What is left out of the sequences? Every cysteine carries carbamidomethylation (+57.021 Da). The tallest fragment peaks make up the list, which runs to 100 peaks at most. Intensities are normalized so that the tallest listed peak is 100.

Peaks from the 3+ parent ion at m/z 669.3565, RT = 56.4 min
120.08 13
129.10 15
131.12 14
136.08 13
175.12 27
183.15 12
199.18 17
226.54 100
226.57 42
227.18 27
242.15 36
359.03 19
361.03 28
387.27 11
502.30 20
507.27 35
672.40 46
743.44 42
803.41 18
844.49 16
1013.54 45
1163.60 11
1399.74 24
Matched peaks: y1+ = 175.12, y3+ = 387.27, y4+ = 502.30, y6+ = 672.40, y7+ = 743.44, y8+ = 844.49, y13+ = 1399.74, b2+ = 242.15
Best hit: LQVEHPVTEETAGIDLVR
Estimated probability: 90%
Could also be: none found
Modifications: none; Error: -0.2 ppm; Matched intensity: 35%; Bond coverage: 8 of 17; Measured neutral mass: 2005.048 Da; Order taken from the database: L1-Q2, V3-H5, P6-E10, G13-I14, L16-V17

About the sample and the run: Sample details: material: tomb wall material. Protease for the digest: trypsin. The instrument was Orbitrap Exploris 480, and the fragmentation method was HCD.